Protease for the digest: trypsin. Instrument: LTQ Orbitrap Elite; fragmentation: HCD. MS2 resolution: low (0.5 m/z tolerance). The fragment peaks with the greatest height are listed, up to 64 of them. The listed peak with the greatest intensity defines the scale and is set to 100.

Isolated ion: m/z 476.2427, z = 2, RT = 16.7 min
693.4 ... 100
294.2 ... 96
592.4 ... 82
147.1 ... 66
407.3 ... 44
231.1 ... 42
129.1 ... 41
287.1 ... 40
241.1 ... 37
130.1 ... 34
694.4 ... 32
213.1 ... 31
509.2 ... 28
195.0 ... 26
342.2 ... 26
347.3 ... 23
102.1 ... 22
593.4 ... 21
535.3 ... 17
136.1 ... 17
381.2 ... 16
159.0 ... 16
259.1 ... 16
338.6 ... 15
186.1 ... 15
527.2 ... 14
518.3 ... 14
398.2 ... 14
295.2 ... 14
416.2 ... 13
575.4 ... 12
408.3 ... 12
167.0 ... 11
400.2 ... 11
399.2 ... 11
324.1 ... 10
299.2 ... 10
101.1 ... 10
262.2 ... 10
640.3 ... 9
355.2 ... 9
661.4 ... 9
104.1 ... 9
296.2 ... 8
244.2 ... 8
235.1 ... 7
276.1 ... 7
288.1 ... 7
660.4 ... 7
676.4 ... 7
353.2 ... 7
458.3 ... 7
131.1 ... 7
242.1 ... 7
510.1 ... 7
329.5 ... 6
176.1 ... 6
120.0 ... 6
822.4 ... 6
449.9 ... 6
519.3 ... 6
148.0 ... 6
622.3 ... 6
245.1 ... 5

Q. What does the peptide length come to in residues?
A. Peptide length = 8 residues.

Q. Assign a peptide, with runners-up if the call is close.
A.
- EETGQIFK (high)

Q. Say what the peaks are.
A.
| m/z | ion |
|---|---|
| 102.1 | a1 |
| 120.0 | imm. F |
| 129.1 | y1-H2O |
| 147.1 | y1 |
| 231.1 | a2 |
| 241.1 | b2-H2O |
| 259.1 | b2 |
| 276.1 | y2-H2O |
| 294.2 | y2 |
| 342.2 | b3-H2O |
| 347.3 | y6++ |
| 407.3 | y3 |
| 408.3 | y3 isotope |
| 518.3 | y4-NH3 |
| 519.3 | y4-NH3 isotope |
| 527.2 | b5-H2O |
| 535.3 | y4 |
| 575.4 | y5-NH3 |
| 592.4 | y5 |
| 593.4 | y5 isotope |
| 640.3 | b6-H2O |
| 676.4 | y6-NH3 |
| 693.4 | y6 |
| 694.4 | y6 isotope |
| 822.4 | y7 |

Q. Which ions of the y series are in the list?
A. y1, y2, y3, y4, y5, y6 and y7.

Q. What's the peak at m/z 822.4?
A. The m/z 822.4 peak is y7, meaning the last 7 residues (ETGQIFK), charge 1+.

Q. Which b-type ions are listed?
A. b2.